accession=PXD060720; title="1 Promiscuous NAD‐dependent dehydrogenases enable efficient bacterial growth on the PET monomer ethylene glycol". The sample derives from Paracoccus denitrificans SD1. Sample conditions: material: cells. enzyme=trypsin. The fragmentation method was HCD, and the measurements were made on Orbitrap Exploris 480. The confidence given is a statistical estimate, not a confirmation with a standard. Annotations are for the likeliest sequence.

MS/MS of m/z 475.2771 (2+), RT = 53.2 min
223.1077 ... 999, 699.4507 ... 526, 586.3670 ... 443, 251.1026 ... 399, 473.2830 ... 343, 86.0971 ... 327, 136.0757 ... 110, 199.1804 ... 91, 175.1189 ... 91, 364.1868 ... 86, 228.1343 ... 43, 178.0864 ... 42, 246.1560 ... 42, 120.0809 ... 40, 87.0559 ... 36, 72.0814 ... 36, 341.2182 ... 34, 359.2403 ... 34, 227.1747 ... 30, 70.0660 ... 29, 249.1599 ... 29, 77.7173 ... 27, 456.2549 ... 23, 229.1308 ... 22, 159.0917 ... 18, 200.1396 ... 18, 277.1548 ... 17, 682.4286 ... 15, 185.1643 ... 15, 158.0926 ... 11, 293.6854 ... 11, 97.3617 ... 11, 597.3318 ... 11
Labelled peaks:
| m/z | ion |
|---|---|
| 175.1189 | y1 +R |
| 246.1560 | y2 +A |
| 359.2403 | y3 +I |
| 473.2830 | y4 +N |
| 586.3670 | y5 +I |
| 293.6854 | y5++ |
| 699.4507 | y6 +L |
| 251.1026 | b2 +SY |
| 364.1868 | b3 +L |
| 158.0926 | y1-NH3 |
| 229.1308 | y2-NH3 |
| 456.2549 | y4-NH3 |
| 682.4286 | y6-NH3 |
| 223.1077 | a2 |
| 199.1804 | int. LI-CO |
| 200.1396 | int. IN-CO |
| 227.1747 | int. LI |
| 228.1343 | int. IN |
| 249.1599 | int. YL-CO |
| 277.1548 | int. YL |
| 341.2182 | int. LIN |
| 86.0971 | imm. L/I |
| 87.0559 | imm. N |
| 136.0757 | imm. Y |
Match: SYLINIAR
How sure: 99%
Chemical formula: C43H72N12O12
Error: +0.4 ppm
Explained intensity: 94%
Bond coverage: 6 of 7
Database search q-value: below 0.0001
Protein: D-isomer specific 2-hydroxyacid dehydrogenase, NAD-binding protein (Pden_2196, A1B444)
Residues: 228-235